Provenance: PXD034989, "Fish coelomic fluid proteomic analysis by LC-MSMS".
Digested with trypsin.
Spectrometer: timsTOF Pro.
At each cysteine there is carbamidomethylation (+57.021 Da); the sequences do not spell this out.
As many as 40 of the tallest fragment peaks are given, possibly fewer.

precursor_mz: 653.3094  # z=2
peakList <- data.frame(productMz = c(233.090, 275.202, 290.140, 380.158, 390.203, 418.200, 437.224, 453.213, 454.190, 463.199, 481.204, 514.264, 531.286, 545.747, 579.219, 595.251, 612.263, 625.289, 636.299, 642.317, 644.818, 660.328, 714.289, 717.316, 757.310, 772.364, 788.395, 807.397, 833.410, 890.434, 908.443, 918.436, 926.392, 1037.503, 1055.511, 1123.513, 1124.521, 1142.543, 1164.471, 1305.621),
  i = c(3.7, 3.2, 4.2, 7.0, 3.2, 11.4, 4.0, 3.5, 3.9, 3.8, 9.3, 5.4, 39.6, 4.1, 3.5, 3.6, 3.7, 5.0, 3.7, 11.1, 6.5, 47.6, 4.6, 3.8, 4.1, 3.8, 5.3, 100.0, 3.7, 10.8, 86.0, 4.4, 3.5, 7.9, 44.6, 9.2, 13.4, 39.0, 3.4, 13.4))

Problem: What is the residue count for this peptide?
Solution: It has 10 residues.

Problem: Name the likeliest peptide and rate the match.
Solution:
1. YSFTFELQDR: 99%

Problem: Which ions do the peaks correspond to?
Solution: 233.090: b2-18, 380.158: b3-18, 390.203: FEL internal, 418.200: y3, 481.204: b4-18, 514.264: y4-17, 531.286: y4, 642.317: y5-18, 660.328: y5, 757.310: b6-18, 807.397: y6, 890.434: y7-18, 908.443: y7, 1037.503: y8-18, 1055.511: y8, 1124.521: y9-18, 1142.543: y9

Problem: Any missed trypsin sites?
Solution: There are none.